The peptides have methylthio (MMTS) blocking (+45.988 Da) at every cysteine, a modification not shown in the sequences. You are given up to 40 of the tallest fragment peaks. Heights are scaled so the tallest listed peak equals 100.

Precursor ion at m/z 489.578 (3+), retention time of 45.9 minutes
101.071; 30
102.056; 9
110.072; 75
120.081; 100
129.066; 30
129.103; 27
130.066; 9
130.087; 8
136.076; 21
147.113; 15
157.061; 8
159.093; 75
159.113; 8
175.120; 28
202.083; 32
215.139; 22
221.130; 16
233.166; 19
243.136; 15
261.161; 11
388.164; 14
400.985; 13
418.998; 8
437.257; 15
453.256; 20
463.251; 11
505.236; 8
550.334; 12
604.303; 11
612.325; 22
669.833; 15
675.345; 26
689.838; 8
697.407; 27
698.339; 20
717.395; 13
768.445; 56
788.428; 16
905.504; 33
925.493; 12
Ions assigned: 175.120 = y1; 437.257 = y3; 550.334 = y4; 697.407 = y5; 768.445 = y6; 905.504 = y7; 453.256 = y7^2; 612.325 = y10^2; 669.833 = y11^2; 129.066 = b2; 689.838 = y12-NH3^2; 101.071 = a2; 233.166 = FI-CO internal; 261.161 = FI internal; 110.072 = imm(H); 120.081 = imm(F); 136.076 = imm(Y)
Suggested sequence: AGDGNFHAFIVYR (firm, 99%)
Molecular formula: C68H95N19O18 | Cleavages seen: 8 of 12 | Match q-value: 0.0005 | Source protein: D-lactate dehydrogenase [cytochrome] 1, mitochondrial (DLD1, P32891) | Protein positions: 492-504 | Protein's organism: Saccharomyces cerevisiae | Neutral mass: 1465.712 Da | Residues the ladder does not order: A1-G2, G4-F6, V11-Y12

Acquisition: The material is from Saccharomyces cerevisiae. Peptides were produced with trypsin as the protease.